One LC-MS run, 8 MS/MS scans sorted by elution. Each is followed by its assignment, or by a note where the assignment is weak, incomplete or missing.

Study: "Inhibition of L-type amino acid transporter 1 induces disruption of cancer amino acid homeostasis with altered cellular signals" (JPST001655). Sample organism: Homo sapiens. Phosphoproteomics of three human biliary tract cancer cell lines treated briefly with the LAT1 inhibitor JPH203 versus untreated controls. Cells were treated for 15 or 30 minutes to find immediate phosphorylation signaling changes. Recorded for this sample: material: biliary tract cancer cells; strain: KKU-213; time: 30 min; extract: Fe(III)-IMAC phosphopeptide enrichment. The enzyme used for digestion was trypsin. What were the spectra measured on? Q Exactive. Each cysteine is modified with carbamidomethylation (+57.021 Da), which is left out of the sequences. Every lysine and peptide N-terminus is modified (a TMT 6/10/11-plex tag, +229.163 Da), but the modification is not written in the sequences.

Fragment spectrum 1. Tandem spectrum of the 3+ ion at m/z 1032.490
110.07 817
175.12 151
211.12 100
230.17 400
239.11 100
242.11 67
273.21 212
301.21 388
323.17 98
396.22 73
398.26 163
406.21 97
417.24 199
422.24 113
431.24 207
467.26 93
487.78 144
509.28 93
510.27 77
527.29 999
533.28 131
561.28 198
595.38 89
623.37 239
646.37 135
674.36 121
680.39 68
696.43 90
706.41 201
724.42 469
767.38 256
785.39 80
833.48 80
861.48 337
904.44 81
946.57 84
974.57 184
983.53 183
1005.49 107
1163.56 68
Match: APPQTHLPSGASSGTGSASATHGGGS(+79.97)PPGTR picked at isotope +1 - 90%
Mods: phosphorylation on S26
Formula: C122[13C]4H202N40[15N]O48P
Theoretical neutral mass: 3093.4468 Da
Bond coverage: 8 of 30
From protein: Large proline-rich protein BAG6 (BAG6, P46379)
Location: 88-118
Explained peaks: y1 = 175.12, y5 = 527.29, b1 = 301.21, b2 = 398.26, b4 = 623.37, b5 = 724.42, b6 = 861.48, b6^2+ = 431.24, b7 = 974.57, b7^2+ = 487.78, y5-H2O = 509.28, y5-NH3 = 510.27, y9-H3PO4 = 767.38, y10-H3PO4 = 904.44, y11-H3PO4 = 1005.49, y13-H3PO4 = 1163.56, b5-H2O = 706.41, b6-H2O^2+ = 422.24, a1 = 273.21, a4 = 595.38, a5 = 696.43, a6 = 833.48, a7 = 946.57, internal TH-CO = 211.12, internal TH = 239.11, internal PSG = 242.11, internal PPQ = 323.17, internal PPQTH = 561.28, internal PPQTHL = 674.36, H immonium = 110.07, whole tag = 230.17

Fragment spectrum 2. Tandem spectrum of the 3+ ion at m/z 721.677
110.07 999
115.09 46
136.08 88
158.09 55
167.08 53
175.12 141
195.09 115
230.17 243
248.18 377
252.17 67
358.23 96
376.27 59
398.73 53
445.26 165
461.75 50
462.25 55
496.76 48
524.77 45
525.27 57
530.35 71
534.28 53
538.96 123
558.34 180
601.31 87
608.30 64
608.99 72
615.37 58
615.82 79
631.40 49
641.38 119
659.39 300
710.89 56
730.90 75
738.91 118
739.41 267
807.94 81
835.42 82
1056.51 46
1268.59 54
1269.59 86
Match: QSLTHGS(+79.97)SGYINSTGSTR picked at isotope +1 - 75%; or QSLTHGSS(+79.97)GYINSTGSTR picked at isotope +1 - 15%
Too few site-determining ions to place the modification firmly.
From protein: Collagen alpha-1(XVII) chain (COL17A1, Q9UMD9)
Location: 55-72
Explained peaks (first sequence): y1 = 175.12, y6 = 608.30, y8 = 835.42, b1 = 358.23, b2 = 445.26, b3 = 558.34, b4 = 659.39, b5^2+ = 398.73, y1-NH3 = 158.09, y13-H3PO4 = 1268.59, b4-H2O = 641.38, b7-H3PO4^2+ = 461.75, a3 = 530.35, a4 = 631.40, internal HG = 195.09, H immonium = 110.07, Y immonium = 136.08, whole tag = 230.17, b7-H3PO4^2+ isotope = 462.25, y13-H3PO4 isotope = 1269.59

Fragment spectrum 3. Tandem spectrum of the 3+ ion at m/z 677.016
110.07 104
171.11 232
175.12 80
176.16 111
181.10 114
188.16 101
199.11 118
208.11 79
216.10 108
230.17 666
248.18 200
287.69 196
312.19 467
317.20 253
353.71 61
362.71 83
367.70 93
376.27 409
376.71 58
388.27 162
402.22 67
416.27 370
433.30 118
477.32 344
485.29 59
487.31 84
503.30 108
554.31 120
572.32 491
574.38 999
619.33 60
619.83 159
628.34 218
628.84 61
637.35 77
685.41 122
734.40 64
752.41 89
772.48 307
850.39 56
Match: SVSS(+79.97)PTSSNTPTPTK - 98%
Mods: phosphorylation on S4
Formula: C77[13C]8H144N19[15N]2O33P
Theoretical neutral mass: 2028.0182 Da
Bond coverage: 7 of 14
From protein: Cytospin-B (SPECC1, Q5M775)
Location: 131-145
Explained peaks: y1 = 376.27, y2 = 477.32, y3 = 574.38, y3^2+ = 287.69, y5 = 772.48, b1 = 317.20, b2 = 416.27, b3 = 503.30, b3-H2O = 485.29, b4-H3PO4 = 572.32, b6-H2O = 850.39, a2 = 388.27, internal PT-CO = 171.11, internal PT-H2O = 181.10, internal PT = 199.11, internal NT = 216.10, whole tag = 230.17

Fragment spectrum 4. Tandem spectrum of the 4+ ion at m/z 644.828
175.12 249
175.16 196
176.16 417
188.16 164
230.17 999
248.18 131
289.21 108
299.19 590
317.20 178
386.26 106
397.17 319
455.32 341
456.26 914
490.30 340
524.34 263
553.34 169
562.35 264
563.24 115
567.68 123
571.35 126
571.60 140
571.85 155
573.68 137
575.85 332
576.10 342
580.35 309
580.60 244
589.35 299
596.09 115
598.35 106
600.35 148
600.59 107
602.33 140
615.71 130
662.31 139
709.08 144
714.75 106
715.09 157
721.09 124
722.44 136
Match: S(+79.97)PS(+79.97)VPKSPTPKS(+79.97)PPSR - 60%; or S(+79.97)PSVPKS(+79.97)PTPKS(+79.97)PPSR - 15%; or something else - 25%
Too few site-determining ions to place the modification firmly.
Explained peaks (first sequence): y1 = 175.12, y4 = 456.26, b1 = 397.17, y7-H3PO4^2+ = 490.30, y9-H3PO4^2+ = 589.35, b3-H3PO4 = 563.24, b4-H3PO4 = 662.31, b7-H3PO4^2+ = 602.33, whole tag = 230.17

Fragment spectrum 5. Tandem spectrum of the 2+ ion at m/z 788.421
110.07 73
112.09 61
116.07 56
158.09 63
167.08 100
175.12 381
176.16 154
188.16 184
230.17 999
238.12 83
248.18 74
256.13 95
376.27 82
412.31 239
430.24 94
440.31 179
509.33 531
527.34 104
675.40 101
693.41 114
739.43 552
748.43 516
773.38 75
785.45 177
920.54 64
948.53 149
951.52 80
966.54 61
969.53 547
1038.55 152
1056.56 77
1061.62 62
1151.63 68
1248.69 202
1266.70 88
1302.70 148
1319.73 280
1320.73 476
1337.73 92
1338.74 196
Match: PIS(+79.97)PSPSAILER - 98%
Mods: phosphorylation on S3
Formula: C64[13C]4H116N16[15N]O23P
Theoretical neutral mass: 1574.8272 Da
Bond coverage: 4 of 11
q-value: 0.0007
From protein: Sickle tail protein homolog (KIAA1217, Q5T5P2)
Location: 359-370
Explained peaks: y1 = 175.12, y7 = 785.45, y9 = 969.53, b2 = 440.31, y1-NH3 = 158.09, y9-H2O = 951.52, y10-H3PO4 = 1038.55, y11-H3PO4 = 1151.63, b3-H3PO4 = 509.33, b5-H3PO4 = 693.41, b5-H2O = 773.38, b8-H3PO4 = 948.53, b9-H3PO4 = 1061.62, a2 = 412.31, precursor-H3PO4^2+ = 739.43, internal PSA-H2O = 238.12, internal PSA = 256.13, R-NH3 immonium = 112.09, whole tag = 230.17

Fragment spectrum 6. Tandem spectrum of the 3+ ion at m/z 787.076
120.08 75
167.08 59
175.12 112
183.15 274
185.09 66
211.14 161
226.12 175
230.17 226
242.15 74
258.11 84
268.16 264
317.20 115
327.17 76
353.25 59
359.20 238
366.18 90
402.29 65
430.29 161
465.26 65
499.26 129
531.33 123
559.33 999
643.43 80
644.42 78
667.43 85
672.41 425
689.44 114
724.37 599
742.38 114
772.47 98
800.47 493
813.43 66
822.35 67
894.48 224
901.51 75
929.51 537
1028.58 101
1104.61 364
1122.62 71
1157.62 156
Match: SLELQEVEPLGLPQAS(+79.97)PSR - 98%
Mods: phosphorylation on S16
Formula: C97[13C]4H169N25[15N]O36P
Theoretical neutral mass: 2358.2035 Da
Bond coverage: 11 of 18
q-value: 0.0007
From protein: Enhancer of mRNA-decapping protein 4 (EDC4, Q6P2E9)
Location: 708-726
Explained peaks: y1 = 175.12, y3 = 359.20, y7 = 822.35, b1 = 317.20, b2 = 430.29, b3 = 559.33, b4 = 672.41, b5 = 800.47, b6 = 929.51, b7 = 1028.58, b8 = 1157.62, y5-H3PO4 = 499.26, y7-H3PO4 = 724.37, y9-H3PO4 = 894.48, y11-H3PO4 = 1104.61, a2 = 402.29, a3 = 531.33, a4 = 644.42, a5 = 772.47, a6 = 901.51, internal PS-H2O = 167.08, internal PL-CO = 183.15, internal PS = 185.09, internal PL = 211.14, internal PQ = 226.12, internal LQ = 242.15, internal QE = 258.11, internal PLG = 268.16, whole tag = 230.17

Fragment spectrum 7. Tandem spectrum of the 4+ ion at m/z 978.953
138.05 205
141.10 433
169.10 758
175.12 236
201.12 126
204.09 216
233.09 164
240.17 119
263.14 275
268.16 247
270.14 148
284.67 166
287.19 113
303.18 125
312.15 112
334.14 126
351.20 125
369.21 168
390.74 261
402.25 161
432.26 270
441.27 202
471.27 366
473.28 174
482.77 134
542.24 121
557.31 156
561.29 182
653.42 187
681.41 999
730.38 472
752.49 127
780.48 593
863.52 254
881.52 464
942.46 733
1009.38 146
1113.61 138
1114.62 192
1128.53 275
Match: GPSPLVTM(+15.99)T(+79.97)PAVPAVT(+79.97)PVDEESSDGEPDQEAVQR picked at isotope +2 - 45%; or GPSPLVTM(+15.99)T(+79.97)PAVPAVTPVDEESS(+79.97)DGEPDQEAVQR picked at isotope +2 - 20%; or GPSPLVTM(+15.99)T(+79.97)PAVPAVTPVDEES(+79.97)SDGEPDQEAVQR picked at isotope +2 - 20%; or something else - 15%
Too few site-determining ions to place the modification firmly.
Explained peaks (first sequence): y1 = 175.12, y2 = 303.18, y3 = 402.25, y4 = 473.28, y6 = 730.38, y8 = 942.46, y10 = 1128.53, b1 = 287.19, b3 = 471.27, b5 = 681.41, b6 = 780.48, b7 = 881.52, b7-H2O = 863.52, a5 = 653.42, internal PA-CO = 141.10, internal PA = 169.10, internal VT = 201.12, internal PAV = 268.16, internal PVD = 312.15

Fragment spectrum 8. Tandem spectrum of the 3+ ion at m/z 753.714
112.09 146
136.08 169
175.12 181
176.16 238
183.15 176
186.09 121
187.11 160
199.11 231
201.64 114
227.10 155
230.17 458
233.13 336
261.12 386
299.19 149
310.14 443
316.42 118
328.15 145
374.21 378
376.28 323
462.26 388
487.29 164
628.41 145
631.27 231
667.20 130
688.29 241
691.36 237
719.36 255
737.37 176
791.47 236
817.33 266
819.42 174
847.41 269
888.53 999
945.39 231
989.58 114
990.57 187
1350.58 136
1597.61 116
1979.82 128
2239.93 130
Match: S(+79.97)YAGEQPETVPYLLLNR - 98%
Mods: phosphorylation on S1
Formula: C96[13C]4H157N23[15N]O33P
Theoretical neutral mass: 2258.1187 Da
Bond coverage: 8 of 16
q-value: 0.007
From protein: Protein FAM83B (FAM83B, Q5T0W9)
Location: 388-404
Explained peaks: y1 = 175.12, y5 = 628.41, y6 = 791.47, y7 = 888.53, b3 = 631.27, b4 = 688.29, b5 = 817.33, b6 = 945.39, b2-H3PO4 = 462.26, b5-H3PO4 = 719.36, b6-H3PO4 = 847.41, internal PET-H2O = 310.14, internal PET = 328.15, internal PYL = 374.21, internal PYLL = 487.29, R-NH3 immonium = 112.09, Y immonium = 136.08, whole tag = 230.17